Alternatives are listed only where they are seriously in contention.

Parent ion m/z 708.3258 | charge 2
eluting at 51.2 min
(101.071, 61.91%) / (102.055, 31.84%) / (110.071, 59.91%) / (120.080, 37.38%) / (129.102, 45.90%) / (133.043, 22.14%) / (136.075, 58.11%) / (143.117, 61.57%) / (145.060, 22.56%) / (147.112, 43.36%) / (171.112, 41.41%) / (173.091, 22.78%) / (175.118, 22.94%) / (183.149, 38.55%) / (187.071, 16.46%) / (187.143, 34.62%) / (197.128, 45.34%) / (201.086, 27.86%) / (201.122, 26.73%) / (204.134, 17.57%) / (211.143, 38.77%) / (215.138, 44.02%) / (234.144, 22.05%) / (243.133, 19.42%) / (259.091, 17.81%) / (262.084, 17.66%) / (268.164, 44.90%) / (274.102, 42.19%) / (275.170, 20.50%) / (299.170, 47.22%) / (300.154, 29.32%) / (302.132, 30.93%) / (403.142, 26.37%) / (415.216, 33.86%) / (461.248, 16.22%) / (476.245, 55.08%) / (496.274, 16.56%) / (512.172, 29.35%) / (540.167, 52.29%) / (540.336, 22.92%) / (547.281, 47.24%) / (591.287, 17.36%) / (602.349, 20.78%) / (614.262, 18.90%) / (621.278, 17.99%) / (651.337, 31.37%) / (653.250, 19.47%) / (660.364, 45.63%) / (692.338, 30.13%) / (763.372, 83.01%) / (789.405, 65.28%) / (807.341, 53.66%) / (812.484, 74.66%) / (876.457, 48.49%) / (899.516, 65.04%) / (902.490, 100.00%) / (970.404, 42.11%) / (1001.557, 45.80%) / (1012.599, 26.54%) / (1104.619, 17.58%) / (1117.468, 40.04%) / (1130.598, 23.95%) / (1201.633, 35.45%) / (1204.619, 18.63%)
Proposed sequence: GIQFYGEC[Carbamidomethyl]WAGK
Estimated confidence: 0.99
Modified residues: carbamidomethylation on C8
Theoretical neutral mass: 1414.6340 Da
Matched intensity: 30%
Bonds covered: 9 of 11
Source protein: Uncharacterized protein LOC116288607 (LOC116288607, A0A6P8HF99)
Position in protein: 100-111
Observed mass: 1414.637 Da
Specificity: one end was not made by the enzyme
Assigned peaks:
Q immonium	101.07
E immonium	102.06
F immonium	120.08
y1-H2O	129.10
C(cam) immonium	133.04
Y immonium	136.08
a2	143.12
y1	147.11
b2	171.11
y2	204.13
y3	275.17
b3	299.17
y4	461.25
b5-H2O	591.29
y10-H2O²⁺	614.26
y5	621.28
y7	807.34
y8	970.40
y9	1117.47

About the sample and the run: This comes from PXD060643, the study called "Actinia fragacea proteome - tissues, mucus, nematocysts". The sample under study is from Actinia fragacea. Experimental condition: extract: SDT buffer protein extract, trypsin digest. Proteins were subjected to digestion with trypsin. MS instrument: Q Exactive HF.